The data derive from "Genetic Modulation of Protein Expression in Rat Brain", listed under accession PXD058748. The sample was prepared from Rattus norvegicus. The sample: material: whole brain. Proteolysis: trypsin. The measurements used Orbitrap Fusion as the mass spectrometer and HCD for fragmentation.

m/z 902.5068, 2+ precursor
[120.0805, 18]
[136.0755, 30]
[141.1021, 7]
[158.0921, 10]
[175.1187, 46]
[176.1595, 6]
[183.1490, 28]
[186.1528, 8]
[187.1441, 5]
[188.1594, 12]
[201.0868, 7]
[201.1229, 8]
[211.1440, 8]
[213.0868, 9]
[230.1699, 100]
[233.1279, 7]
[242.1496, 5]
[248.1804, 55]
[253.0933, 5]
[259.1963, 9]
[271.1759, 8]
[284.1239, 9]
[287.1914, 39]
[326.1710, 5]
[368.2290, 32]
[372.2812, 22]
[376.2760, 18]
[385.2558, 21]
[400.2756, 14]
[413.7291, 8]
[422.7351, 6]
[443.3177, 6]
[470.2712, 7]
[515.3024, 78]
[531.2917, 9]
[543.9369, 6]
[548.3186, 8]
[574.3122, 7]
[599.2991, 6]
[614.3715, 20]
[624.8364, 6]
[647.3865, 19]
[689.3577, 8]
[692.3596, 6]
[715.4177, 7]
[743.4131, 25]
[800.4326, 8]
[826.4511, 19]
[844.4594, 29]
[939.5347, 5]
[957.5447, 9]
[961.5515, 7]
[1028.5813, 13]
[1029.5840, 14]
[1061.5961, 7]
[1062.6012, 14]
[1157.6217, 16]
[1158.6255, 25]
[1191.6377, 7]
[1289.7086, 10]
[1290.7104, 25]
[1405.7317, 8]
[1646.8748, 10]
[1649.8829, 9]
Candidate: (+229.16)-GIDVETIAEVYPIR, very strong
Mods: a TMT 6/10/11-plex tag on the N-terminus
Elemental formula: C79[13C]4H135N18[15N]O25
Calculated mass: 1802.9981 Da
Error: +0.5 ppm
Source protein: Phosphorylase b kinase regulatory subunit alpha, skeletal muscle isoform (Phka1, Q64649)
Protein positions: 460-473
Measured neutral mass: 1802.999 Da
Order not fixed by the main ion series: P12-I13
Peak identities: immonium Y at 136.0755, y1-NH3 at 158.0921, y1 at 175.1187, int(PI-CO) at 183.1490, int(AE) at 201.0868, int(PI) at 211.1440, tag ion at 230.1699, a1 at 259.1963, y2-NH3 at 271.1759, b1 at 287.1914, y3-NH3 at 368.2290, a2 at 372.2812, y3 at 385.2558, b2 at 400.2756, b3 at 515.3024, y4-NH3 at 531.2917, y4 at 548.3186, b4 at 614.3715, y5 at 647.3865, a5 at 715.4177, b5 at 743.4131, b6-H2O at 826.4511, b6 at 844.4594, b7-H2O at 939.5347, b7 at 957.5447, b8 at 1028.5813, b8 M+1 at 1029.5840, y9 at 1061.5961, b9 at 1157.6217, y11 at 1289.7086